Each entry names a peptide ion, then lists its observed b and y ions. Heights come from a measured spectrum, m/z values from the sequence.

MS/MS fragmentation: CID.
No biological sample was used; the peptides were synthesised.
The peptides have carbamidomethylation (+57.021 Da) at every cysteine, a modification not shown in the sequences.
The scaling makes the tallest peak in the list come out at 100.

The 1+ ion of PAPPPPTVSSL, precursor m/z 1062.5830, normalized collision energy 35
700.388 (6) "y7"
757.424 (2) "b8"
797.440 (5) "y8"
844.456 (1) "b9"
894.493 (100) "y9"
931.488 (1) "b10"

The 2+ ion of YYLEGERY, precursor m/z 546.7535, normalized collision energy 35
182.081 (9) "y1"
327.134 (51) "b2"
338.182 (10) "y2"
383.690 (4) "y6++"
440.218 (15) "b3"
456.217 (41) "b7++"
465.222 (6) "y7++"
467.225 (5) "y3"
524.246 (42) "y4"
569.261 (11) "b4"
626.282 (1) "b5"
653.289 (44) "y5"
755.325 (3) "b6"
766.373 (100) "y6"
911.426 (12) "b7"
929.436 (4) "y7"

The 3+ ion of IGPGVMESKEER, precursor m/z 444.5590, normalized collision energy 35
171.113 (8) "b2"
325.187 (13) "b4"
433.204 (5) "y3"
454.711 (3) "y7++"
504.245 (3) "y8++"
514.758 (3) "b10++"
532.756 (8) "y9++"
581.282 (95) "y10++"
609.793 (100) "y11++"

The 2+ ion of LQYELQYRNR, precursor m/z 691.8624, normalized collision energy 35
242.150 (39) "b2"
289.162 (17) "y2"
368.696 (4) "y5++"
405.213 (18) "b3"
425.238 (100) "y6++"
445.263 (4) "y3"
489.759 (12) "y7++"
534.256 (22) "b4"
571.291 (51) "y8++"
608.326 (15) "y4"
635.320 (32) "y9++"
647.340 (10) "b5"
736.385 (14) "y5"
775.398 (6) "b6"
849.469 (24) "y6"
938.462 (4) "b7"
978.512 (8) "y7"
1094.563 (29) "b8"
1141.575 (17) "y8"
1208.606 (40) "b9"

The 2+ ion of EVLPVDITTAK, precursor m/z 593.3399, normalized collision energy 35
229.118 (8) "b2"
319.198 (2) "y3"
324.682 (9) "y6++"
342.202 (9) "b3"
420.245 (13) "y4"
422.742 (100) "y8++"
479.284 (23) "y9++"
533.329 (4) "y5"
648.356 (16) "y6"
747.425 (3) "y7"
844.477 (71) "y8"
957.562 (11) "y9"

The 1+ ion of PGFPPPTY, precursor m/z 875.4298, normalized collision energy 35
283.129 (1) "y2"
380.182 (6) "y3"
399.203 (2) "b4"
477.234 (24) "y4"
496.255 (2) "b5"
574.287 (100) "y5"
694.356 (7) "b7"
721.356 (6) "y6"

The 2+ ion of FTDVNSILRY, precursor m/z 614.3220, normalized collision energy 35
182.081 (6) "y1"
249.123 (17) "b2"
338.182 (35) "y2"
364.150 (22) "b3"
383.216 (2) "y6++"
432.751 (4) "y7++"
451.266 (41) "y3"
463.219 (21) "b4"
490.264 (1) "y8++"
523.785 (100) "b9++"
540.788 (4) "y9++"
564.350 (17) "y4"
577.262 (14) "b5"
651.382 (31) "y5"
664.294 (6) "b6"
765.425 (84) "y6"
777.378 (9) "b7"
864.494 (15) "y7"
890.462 (8) "b8"
979.521 (53) "y8"
1046.563 (18) "b9"
1080.568 (5) "y9"

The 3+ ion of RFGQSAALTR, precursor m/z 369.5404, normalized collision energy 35
175.119 (10) "y1"
195.129 (7) "y3++"
230.648 (20) "y4++"
266.166 (7) "y5++"
276.167 (20) "y2"
288.648 (7) "b5++"
309.682 (7) "y6++"
324.167 (60) "b6++"
359.685 (87) "b7++"
361.198 (20) "b3"
389.251 (57) "y3"
416.227 (23) "b8++"
460.288 (100) "y4"
466.751 (7) "b9++"
489.257 (10) "b4"
531.325 (7) "y5"
576.289 (7) "b5"
647.326 (10) "b6"

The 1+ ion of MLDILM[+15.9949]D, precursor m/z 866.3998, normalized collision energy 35
281.080 (7) "y2"
360.159 (10) "b3"
394.164 (23) "y3"
473.243 (20) "b4"
507.248 (9) "y4"
586.327 (30) "b5"
622.275 (11) "y5"
733.362 (100) "b6"
735.359 (5) "y6"

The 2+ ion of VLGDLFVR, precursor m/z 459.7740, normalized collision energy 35
175.119 (2) "y1"
213.160 (27) "b2"
270.181 (2) "b3"
274.187 (3) "y2"
385.208 (4) "b4"
410.240 (3) "y7++"
421.256 (9) "y3"
498.292 (5) "b5"
534.340 (5) "y4"
645.361 (2) "b6"
649.367 (3) "y5"
706.388 (100) "y6"
744.429 (2) "b7"
819.472 (5) "y7"